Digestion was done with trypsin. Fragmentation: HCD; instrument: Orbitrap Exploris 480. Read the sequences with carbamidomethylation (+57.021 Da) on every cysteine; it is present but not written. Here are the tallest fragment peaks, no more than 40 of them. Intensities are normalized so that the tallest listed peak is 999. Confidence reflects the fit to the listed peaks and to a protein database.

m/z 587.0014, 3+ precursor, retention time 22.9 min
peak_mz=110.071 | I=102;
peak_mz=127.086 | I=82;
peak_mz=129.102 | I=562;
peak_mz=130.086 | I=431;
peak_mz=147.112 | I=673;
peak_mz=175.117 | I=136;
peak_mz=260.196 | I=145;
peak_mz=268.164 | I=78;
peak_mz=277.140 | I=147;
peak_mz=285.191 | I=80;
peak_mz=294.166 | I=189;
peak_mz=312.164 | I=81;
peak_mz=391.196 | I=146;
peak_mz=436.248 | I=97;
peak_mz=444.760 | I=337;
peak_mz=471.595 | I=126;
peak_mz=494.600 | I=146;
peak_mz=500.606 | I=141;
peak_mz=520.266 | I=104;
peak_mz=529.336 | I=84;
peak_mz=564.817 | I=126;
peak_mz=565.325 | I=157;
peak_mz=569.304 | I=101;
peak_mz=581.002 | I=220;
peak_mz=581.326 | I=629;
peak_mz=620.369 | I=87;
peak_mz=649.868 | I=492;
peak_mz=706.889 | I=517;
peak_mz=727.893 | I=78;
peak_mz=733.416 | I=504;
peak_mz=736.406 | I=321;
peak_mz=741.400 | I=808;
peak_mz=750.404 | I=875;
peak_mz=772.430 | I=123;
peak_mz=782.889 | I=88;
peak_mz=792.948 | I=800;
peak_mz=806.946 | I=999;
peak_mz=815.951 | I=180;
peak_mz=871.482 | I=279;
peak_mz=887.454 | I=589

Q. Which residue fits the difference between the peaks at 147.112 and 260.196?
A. For a gap of 113.084, the match is leucine or isoleucine (L/I), with residue mass 113.084.

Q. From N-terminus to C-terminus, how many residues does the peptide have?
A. 15 residues in total.

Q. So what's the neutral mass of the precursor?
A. Result 1757.982 Da; calc: (m/z − 1.00728) × 3.

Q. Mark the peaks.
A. 110.071 immonium H; 129.102 y1-H2O; 130.086 y1-NH3; 147.112 y1; 260.196 y2; 277.140 b2-NH3; 294.166 b2; 436.248 y8++; 444.760 b7++; 520.266 b4; 581.002 precursor-H2O+++; 581.326 precursor-NH3+++; 620.369 y11++; 649.868 b11++; 706.889 b12++; 733.416 y13++; 741.400 b13-H2O++; 750.404 b13++; 806.946 b14++; 871.482 y8

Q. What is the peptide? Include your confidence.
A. HRPELVRPALENSLK (very strong, 99%)

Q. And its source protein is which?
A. Aldo-keto reductase family 1 member C3 (AKR1C3, P42330), residues 90 to 104.